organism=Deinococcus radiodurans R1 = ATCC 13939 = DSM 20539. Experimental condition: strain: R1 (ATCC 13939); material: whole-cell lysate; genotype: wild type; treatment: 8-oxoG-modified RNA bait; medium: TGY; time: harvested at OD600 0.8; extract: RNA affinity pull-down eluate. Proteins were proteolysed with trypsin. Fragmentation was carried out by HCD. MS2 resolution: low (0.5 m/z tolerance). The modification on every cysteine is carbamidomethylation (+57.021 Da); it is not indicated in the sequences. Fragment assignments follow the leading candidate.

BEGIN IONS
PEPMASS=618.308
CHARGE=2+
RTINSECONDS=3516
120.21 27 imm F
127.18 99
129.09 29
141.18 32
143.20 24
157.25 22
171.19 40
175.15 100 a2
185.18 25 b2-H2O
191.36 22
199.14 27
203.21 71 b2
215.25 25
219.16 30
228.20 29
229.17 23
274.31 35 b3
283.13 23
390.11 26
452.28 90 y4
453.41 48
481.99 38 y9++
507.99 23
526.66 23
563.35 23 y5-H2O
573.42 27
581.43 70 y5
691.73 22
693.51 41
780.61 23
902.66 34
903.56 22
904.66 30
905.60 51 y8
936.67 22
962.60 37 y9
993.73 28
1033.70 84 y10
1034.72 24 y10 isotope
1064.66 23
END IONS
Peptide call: AMAGPNIEFTGK
Match probability: 90%
Also possible: none
Modifications: none; Formula: C54H86N14O17S; Calculated monoisotopic mass: 1234.6016 Da; Matched intensity: 45%; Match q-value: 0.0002; Protein: First mannosyl transferase (DR_A0040, Q9RZB4); Protein's organism: Deinococcus radiodurans